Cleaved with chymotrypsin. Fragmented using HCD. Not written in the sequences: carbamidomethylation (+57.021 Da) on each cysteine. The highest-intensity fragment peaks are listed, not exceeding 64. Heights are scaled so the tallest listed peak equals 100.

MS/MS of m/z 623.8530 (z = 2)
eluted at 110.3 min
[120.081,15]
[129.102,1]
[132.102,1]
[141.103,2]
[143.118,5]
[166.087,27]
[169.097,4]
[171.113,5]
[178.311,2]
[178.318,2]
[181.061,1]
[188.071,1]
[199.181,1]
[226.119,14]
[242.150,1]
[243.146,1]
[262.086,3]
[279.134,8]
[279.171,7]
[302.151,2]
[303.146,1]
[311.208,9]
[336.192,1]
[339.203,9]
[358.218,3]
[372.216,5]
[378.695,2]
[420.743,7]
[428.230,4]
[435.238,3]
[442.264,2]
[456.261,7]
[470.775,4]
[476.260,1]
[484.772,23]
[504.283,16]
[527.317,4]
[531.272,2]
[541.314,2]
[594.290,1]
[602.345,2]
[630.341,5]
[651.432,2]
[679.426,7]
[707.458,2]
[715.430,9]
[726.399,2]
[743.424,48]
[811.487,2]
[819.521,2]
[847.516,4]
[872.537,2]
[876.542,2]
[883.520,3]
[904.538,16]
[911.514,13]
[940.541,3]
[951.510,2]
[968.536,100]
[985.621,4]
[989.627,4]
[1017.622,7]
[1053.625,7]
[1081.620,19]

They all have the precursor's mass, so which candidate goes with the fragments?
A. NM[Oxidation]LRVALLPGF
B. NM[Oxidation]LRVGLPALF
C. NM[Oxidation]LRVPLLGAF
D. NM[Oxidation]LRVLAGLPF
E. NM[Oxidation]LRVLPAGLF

NM[Oxidation]LRVLPAGLF, option E. b and y ions with a match: 8 for A, 11 for B, 9 for C, 11 for D and 18 for E.

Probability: 0.99
Fragment annotation: F immonium = 120.081 | int(PA-CO) = 141.103 | int(GL-CO) = 143.118 | y1+ = 166.087 | int(PA) = 169.097 | int(GL) = 171.113 | int(PAG) = 226.119 | int(AGL) = 242.150 | b2+ = 262.086 | y2+ = 279.171 | y3+ = 336.192 | int(LPAG) = 339.203 | b6++ = 372.216 | b7++ = 420.743 | b8++ = 456.261 | b9-NH3++ = 476.260 | b9++ = 484.772 | y5+ = 504.283 | b4+ = 531.272 | b10++ = 541.314 | a5+ = 602.345 | b5+ = 630.341 | b6-CH4SO+ = 679.426 | a6+ = 715.430 | b6-NH3+ = 726.399 | b6+ = 743.424 | b8-CH4SO+ = 847.516 | y8+ = 872.537 | a8+ = 883.520 | b9-CH4SO+ = 904.538 | b8+ = 911.514 | a9+ = 940.541 | b9-NH3+ = 951.510 | b9+ = 968.536 | y9+ = 985.621 | b10-CH4SO+ = 1017.622 | a10+ = 1053.625 | b10+ = 1081.620